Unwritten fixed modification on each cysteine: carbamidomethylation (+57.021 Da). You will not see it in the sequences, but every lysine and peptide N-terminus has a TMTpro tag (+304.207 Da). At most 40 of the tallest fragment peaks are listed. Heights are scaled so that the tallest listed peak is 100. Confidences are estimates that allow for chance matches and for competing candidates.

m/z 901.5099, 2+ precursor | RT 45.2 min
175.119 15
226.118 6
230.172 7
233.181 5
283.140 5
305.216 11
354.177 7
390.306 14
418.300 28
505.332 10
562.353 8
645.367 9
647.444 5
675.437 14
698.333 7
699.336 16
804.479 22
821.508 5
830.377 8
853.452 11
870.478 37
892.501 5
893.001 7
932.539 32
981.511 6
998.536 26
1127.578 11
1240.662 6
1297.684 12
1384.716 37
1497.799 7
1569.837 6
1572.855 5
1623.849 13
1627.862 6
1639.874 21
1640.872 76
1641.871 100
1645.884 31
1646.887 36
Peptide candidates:
- LSGLEQPQGALQTR (firm)
Molecular formula: C71[13C]7H133N21[15N]2O25
Monoisotopic mass: 1801.0019 Da
Matched intensity: 50%
Bonds covered: 8 of 13
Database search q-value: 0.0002
Source protein: WD repeat-containing protein 74 (WDR74, Q6RFH5)
Measured neutral mass: 1801.005 Da
Annotated peaks: {"y1": 175.119, "internal-QP": 226.118, "internal-PQG": 283.140, "tag ion": 305.216, "internal-QPQ": 354.177, "a1": 390.306, "b1": 418.300, "b2": 505.332, "b3": 562.353, "y6": 645.367, "a4": 647.444, "b4": 675.437, "b5": 804.479, "y8-NH3": 853.452, "y8": 870.478, "prec-H2O++": 892.501, "prec-NH3++": 893.001, "b6": 932.539, "y9-NH3": 981.511, "y9": 998.536, "y10": 1127.578, "y11": 1240.662, "y12": 1297.684, "y13": 1384.716}

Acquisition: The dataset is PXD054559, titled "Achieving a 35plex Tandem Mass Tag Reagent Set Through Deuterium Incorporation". The sample material stems from Homo sapiens. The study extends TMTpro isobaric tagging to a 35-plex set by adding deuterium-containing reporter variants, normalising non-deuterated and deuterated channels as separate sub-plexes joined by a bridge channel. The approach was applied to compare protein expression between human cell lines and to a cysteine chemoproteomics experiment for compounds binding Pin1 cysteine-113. Experimental condition: material: cells. Protease for the digest: trypsin. The technique used to fragment the peptides was HCD.